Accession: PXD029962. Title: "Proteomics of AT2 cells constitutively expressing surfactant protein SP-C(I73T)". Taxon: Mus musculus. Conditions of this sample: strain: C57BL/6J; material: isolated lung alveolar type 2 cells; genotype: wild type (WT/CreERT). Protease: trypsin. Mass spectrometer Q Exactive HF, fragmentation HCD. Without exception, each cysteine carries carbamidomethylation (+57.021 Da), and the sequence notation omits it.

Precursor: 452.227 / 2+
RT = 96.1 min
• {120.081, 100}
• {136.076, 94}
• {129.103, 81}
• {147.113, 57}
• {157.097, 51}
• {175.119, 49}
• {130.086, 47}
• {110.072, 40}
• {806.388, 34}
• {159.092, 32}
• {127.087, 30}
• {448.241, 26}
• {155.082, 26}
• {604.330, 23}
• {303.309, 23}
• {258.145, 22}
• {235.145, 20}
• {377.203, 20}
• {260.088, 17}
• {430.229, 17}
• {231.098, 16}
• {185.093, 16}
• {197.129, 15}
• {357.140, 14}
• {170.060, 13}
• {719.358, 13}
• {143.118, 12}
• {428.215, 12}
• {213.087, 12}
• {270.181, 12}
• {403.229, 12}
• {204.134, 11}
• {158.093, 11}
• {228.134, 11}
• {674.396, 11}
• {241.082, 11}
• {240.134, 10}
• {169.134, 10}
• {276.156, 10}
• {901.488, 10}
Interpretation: PSDGVATEK
How sure: 99%
PTMs: none
Matched intensity: 43%
Protein's organism: Mus musculus
Observed mass: 902.439 Da
Specificity: one end was not made by the enzyme
Peak identities: 129.103 y(1)-H2O | 130.086 y(1)-NH3 | 147.113 y(1) | 157.097 a(2) | 185.093 b(2) | 228.134 int(GVA) | 258.145 y(2)-H2O | 260.088 int(SDG) | 276.156 y(2) | 357.140 b(4) | 377.203 y(3) | 430.229 y(4)-H2O | 448.241 y(4) | 604.330 y(6) | 719.358 y(7) | 806.388 y(8)